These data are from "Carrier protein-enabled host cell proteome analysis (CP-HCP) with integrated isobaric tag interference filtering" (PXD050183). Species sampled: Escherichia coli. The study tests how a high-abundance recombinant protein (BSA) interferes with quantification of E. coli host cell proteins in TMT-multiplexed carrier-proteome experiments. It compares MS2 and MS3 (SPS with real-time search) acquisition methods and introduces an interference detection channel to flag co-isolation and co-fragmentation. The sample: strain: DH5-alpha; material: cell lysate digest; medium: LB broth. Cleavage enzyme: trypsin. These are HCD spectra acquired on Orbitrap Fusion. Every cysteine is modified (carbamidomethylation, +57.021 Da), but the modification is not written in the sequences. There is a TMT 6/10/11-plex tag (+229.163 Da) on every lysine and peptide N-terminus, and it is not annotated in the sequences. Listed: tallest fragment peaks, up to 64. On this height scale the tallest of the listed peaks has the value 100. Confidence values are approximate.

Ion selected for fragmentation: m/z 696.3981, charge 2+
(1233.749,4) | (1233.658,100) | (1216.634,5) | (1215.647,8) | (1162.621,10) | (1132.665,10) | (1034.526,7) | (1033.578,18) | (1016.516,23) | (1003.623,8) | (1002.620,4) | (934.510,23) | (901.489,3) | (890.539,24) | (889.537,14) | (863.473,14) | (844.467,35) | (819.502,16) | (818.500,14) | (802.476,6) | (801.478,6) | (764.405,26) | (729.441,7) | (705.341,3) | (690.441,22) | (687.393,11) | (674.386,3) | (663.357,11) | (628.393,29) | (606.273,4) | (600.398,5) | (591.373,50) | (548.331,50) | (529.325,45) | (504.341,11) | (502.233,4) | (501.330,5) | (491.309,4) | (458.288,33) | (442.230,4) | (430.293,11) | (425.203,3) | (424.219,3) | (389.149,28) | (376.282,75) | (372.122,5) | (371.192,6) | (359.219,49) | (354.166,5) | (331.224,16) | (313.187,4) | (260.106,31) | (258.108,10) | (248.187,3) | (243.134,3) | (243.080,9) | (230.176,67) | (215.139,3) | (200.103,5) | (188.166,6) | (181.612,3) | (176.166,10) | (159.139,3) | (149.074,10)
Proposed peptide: EVAVTDGDK 99%
Mods: only the fixed ones
Calculated monoisotopic mass: 1390.7710 Da
Cleavages seen: 8 of 8
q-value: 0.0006
Species: Escherichia coli
Observed mass: 1390.782 Da
Fragment assignments:
y1 376.282
y2 491.309
y3 548.331
y4 663.357
y5 764.405
y6 863.473
y7 934.510
y8 1033.578
b1 359.219
b2 458.288
b3 529.325
b4 628.393
b5 729.441
b6 844.467
b7 901.489
b8 1016.516
a1 331.224
a2 430.293
a3 501.330
a4 600.398
p-H2O++ 687.393